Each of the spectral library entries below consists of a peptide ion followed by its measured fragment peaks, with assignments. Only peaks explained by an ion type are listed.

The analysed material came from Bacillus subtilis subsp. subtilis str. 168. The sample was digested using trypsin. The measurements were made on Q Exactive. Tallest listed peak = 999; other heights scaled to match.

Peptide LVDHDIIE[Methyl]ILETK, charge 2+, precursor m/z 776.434
110.072		373 = H immonium,
129.103		450 = y1-18,
130.087		234 = y1-17,
147.113		439 = y1,
185.165		482 = a2,
213.160		136 = b2,
215.139		101 = int(LE-28),
225.099		159 = int(DH-28),
230.150		180 = y2-18,
243.135		140 = int(LE),
248.161		999 = y2,
253.093		509 = int(DH),
359.193		353 = y3-18,
368.120		269 = int(DHD),
370.234		117 = int(IIE[Methyl]),
377.204		207 = y3,
437.252		191 = a4,
465.247		119 = b4,
481.203		141 = int(DHDI),
490.287		336 = y4,
580.273		498 = b5,
603.369		117 = y5,
693.357		357 = b6,
746.430		209 = y6,
806.442		310 = b7,
859.515		324 = y7,
949.500		621 = b8,
972.603		247 = y8,
1062.585		495 = b9,
1087.630		385 = y9,
1175.663		140 = b10,
1224.687		358 = y10,
1304.713		102 = b11,
1339.714		458 = y11
Conf.: fairly confident, 90%